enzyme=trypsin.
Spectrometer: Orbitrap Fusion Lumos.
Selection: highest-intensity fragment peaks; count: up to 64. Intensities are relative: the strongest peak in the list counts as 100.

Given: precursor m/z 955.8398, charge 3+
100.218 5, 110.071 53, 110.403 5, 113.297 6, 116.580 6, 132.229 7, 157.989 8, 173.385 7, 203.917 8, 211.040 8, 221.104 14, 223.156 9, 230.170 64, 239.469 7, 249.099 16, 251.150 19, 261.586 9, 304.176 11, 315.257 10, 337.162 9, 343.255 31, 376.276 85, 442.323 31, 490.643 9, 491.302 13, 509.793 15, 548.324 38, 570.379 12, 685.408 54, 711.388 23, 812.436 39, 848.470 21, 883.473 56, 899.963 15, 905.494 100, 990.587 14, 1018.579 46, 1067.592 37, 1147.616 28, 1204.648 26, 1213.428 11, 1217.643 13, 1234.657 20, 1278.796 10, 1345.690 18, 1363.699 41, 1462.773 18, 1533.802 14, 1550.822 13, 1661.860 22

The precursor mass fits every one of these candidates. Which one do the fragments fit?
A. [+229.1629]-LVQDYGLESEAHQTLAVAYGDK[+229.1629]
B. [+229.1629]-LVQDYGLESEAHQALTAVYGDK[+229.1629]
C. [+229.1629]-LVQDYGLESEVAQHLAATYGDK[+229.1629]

[+229.1629]-LVQDYGLESEVAQHLAATYGDK[+229.1629], listed as C. b and y ions matched: 14 for A, 14 for B and 22 for C.

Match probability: 0.99
Annotated peaks: y1+ 376.276, y2+ 491.302, y3+ 548.324, y4+ 711.388, y5+ 812.436, y6+ 883.473, y8+ 1067.592, y9+ 1204.648, b1+ 343.255, b2+ 442.323, b3+ 570.379, b4+ 685.408, b5+ 848.470, b6+ 905.494, b7+ 1018.579, b8+ 1147.616, b9+ 1234.657, b10+ 1363.699, b11+ 1462.773, b12+ 1533.802, b13+ 1661.860, b14++ 899.963, b10-H2O+ 1345.690, a1+ 315.257, a7+ 990.587, int(HL-CO) 223.156, int(HL) 251.150, int(AQH) 337.162, imm(H) 110.071, whole tag 230.170